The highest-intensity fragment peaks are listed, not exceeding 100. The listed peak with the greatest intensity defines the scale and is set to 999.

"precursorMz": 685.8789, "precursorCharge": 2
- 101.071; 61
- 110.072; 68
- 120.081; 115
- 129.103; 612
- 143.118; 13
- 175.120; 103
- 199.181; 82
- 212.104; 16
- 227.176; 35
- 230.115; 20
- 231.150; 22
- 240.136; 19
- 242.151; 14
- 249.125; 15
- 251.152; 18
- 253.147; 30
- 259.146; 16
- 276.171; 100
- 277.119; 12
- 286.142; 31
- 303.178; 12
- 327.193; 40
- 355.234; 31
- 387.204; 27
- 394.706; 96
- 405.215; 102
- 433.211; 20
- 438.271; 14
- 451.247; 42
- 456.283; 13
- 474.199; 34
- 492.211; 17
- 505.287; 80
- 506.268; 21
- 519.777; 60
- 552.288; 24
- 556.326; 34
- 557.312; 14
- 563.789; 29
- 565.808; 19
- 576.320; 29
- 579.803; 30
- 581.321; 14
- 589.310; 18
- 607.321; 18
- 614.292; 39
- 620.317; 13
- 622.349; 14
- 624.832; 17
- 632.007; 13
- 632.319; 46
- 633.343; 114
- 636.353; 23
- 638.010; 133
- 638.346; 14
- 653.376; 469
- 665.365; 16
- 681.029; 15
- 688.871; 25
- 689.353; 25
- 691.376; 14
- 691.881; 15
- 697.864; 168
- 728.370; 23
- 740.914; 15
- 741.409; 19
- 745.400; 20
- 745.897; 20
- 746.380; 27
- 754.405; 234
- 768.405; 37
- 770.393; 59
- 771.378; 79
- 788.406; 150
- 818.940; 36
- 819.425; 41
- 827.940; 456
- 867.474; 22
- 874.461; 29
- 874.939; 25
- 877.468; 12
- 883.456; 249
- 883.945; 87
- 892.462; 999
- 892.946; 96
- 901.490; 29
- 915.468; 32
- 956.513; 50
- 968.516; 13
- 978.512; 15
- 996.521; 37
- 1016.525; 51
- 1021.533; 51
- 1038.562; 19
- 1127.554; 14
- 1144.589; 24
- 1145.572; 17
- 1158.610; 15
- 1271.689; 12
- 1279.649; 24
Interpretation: LIQTFDPPGVGAR
Assignment confidence: near certain
Close rivals: nothing close
PTMs: none | Chemical formula: C62H99N17O18 | Calculated mass: 1369.7354 Da | Mass error: +5.7 ppm | Explained intensity: 19% | Bonds covered: 8 of 12 | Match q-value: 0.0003 | Observed mass: 1369.743 Da | Order not fixed by the main ion series: P8-V10, G11-A12
Peak assignments: 101.07 is imm. Q, 120.08 is imm. F, 175.12 is y1, 199.18 is a2, 227.18 is b2, 303.18 is y3, 327.19 is y7++, 355.23 is b3, 438.27 is b4-H2O, 456.28 is b4, 556.33 is y6, 563.79 is y11-H2O++, 620.32 is y12-H2O++, 636.35 is y7-NH3, 653.38 is y7, 768.41 is y8, 915.47 is y9, 1016.53 is y10, 1127.55 is y11-NH3, 1144.59 is y11

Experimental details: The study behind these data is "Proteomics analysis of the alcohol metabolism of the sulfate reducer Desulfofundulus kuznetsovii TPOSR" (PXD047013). The biological source of the sample is Desulfofundulus sp. TPOSR. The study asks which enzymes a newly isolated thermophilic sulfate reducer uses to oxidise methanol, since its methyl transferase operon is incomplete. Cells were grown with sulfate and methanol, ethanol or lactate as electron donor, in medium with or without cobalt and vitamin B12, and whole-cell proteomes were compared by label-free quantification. The sample: strain: TPOSR (DSM 110707); genome: GCF_011393055.1; material: cells; treatment: lactate (20 mM) as electron donor; time: mid-exponential phase. Protein cleavage by trypsin. Setup: Orbitrap Exploris 480, HCD.